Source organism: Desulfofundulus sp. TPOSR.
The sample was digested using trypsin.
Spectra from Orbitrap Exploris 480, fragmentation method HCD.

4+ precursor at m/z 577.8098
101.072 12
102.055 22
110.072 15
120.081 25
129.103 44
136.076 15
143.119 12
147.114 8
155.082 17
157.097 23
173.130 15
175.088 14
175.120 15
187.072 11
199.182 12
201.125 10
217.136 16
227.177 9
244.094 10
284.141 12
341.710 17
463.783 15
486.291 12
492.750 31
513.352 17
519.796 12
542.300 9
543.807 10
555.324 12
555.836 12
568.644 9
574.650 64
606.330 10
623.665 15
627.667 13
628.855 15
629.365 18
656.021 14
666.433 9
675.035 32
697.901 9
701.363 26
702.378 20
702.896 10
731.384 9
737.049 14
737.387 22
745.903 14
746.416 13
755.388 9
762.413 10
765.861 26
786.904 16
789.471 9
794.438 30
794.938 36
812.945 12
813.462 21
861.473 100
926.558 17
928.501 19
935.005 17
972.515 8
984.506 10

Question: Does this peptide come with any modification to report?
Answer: No reportable modification.

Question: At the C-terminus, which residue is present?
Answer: That is arginine (R).

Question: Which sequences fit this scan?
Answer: VGEGPFPTELKDALGDHIRTR (prob. 99%)

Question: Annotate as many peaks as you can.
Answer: imm. E at 102.055, imm. H at 110.072, imm. F at 120.081, a2 at 129.103, b2 at 157.097, y1 at 175.120, GEG internal at 244.094, y5^2+ at 341.710, y9^2+ at 519.796, y14^3+ at 542.300, y15^3+ at 574.650, y17^3+ at 656.021, y18^3+ at 675.035, y12^2+ at 697.901, y20^3+ at 737.049, y20^3+ M+1 at 737.387, y13^2+ at 762.413, y14^2+ at 812.945, y15^2+ at 861.473, y16^2+ at 935.005